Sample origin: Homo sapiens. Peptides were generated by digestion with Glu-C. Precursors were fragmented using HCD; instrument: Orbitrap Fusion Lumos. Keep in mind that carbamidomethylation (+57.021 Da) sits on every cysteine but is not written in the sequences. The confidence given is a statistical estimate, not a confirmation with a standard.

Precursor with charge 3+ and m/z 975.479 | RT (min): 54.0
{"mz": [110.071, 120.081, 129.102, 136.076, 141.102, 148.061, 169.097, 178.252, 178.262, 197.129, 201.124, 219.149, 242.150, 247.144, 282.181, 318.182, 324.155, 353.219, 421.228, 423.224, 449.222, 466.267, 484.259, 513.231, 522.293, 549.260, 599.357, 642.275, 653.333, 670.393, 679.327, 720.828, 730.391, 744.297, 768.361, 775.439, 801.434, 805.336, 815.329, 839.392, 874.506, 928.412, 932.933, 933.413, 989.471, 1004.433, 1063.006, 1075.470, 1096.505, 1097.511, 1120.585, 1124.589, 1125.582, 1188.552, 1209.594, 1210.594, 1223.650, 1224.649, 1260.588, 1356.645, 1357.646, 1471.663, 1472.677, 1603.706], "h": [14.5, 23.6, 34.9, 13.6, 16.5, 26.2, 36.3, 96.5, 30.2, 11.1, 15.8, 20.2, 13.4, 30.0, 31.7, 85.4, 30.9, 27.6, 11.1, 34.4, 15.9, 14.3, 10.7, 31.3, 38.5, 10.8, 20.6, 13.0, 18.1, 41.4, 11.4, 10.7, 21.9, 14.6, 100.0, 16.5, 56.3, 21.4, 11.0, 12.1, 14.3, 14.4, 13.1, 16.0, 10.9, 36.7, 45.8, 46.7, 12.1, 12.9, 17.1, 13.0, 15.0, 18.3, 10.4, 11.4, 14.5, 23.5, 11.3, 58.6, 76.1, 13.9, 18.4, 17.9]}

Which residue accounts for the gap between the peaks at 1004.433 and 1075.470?
A difference of 71.037 is observed; it matches alanine (A), residue mass 71.037.

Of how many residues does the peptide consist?
Its length is 27 residues.

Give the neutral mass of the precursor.
M = (m/z − 1.00728) × 3 = 2923.415 Da.

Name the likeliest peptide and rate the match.
FVAMPALAPPEVVMDPALAAQYEHDLE
P(correct): 0.99

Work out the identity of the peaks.
y(1)	148.061
y(4)	513.231
y(5)	642.275
y(6)	805.336
y(8)	1004.433
y(9)	1075.470
y(10)	1188.552
y(12)	1356.645
y(13)	1471.663
b(2)	247.144
b(3)	318.182
b(4)	449.222
b(7)	730.391
b(8)	801.434
b(11)	1124.589
b(12)	1223.650
a(2)	219.149
a(4)	421.228
internal PAL	282.181
internal PPE	324.155
internal PALA	353.219
internal PPEV	423.224
internal PPEVV	522.293
internal PPEVVM	653.333
imm(H)	110.071
imm(F)	120.081
imm(Y)	136.076
y(12) 13C	1357.646
y(13) 13C	1472.677